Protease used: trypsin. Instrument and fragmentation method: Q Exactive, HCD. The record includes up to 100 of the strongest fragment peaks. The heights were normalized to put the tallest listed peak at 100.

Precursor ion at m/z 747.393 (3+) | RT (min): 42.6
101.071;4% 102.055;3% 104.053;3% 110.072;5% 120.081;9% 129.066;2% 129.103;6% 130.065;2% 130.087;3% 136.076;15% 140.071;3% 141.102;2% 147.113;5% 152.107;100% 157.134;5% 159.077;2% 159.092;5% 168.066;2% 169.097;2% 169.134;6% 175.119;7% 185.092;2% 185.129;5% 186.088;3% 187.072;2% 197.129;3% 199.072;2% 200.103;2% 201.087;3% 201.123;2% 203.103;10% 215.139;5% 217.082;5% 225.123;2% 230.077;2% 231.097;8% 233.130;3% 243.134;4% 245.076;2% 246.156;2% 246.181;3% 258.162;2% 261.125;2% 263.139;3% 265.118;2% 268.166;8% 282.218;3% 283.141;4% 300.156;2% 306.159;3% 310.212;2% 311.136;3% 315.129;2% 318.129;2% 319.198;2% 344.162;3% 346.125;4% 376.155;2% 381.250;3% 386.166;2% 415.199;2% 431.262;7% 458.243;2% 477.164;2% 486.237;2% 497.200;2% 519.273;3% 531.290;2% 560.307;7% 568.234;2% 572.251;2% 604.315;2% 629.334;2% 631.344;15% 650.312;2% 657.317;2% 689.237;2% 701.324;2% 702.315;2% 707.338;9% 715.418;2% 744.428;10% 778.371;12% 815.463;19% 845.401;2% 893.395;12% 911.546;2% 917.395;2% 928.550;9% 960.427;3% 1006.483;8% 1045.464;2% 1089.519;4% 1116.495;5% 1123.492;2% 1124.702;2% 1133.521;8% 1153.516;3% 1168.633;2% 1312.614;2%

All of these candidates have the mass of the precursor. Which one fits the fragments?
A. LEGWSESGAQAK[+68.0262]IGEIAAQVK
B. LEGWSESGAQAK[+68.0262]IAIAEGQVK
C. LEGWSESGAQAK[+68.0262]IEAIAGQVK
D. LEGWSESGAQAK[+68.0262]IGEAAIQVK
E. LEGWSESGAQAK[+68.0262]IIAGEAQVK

The answer is LEGWSESGAQAK[+68.0262]IAIAEGQVK, option B.

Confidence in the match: 0.99
Fragment matches: 815.463: y8 | 631.344: y6 | 744.428: y7 | 928.550: y9 | 431.262: y4 | 560.307: y5 | 129.103: y1-H2O | 215.139: a2 | 1116.495: b11 | 147.113: y1 | 159.092: immonium W | 101.071: immonium Q | 243.134: b2 | 381.250: int. AK[+68.0262]I | 102.055: immonium E | 246.181: y2 | 130.087: y1-NH3 | 1045.464: b10 | 300.156: b3 | 386.166: int. AEGQ | 458.243: a4 | 702.315: b6 | 315.129: int. EGQ | 486.237: b4 | 225.123: b2-H2O | 917.395: b9 | 1312.614: b12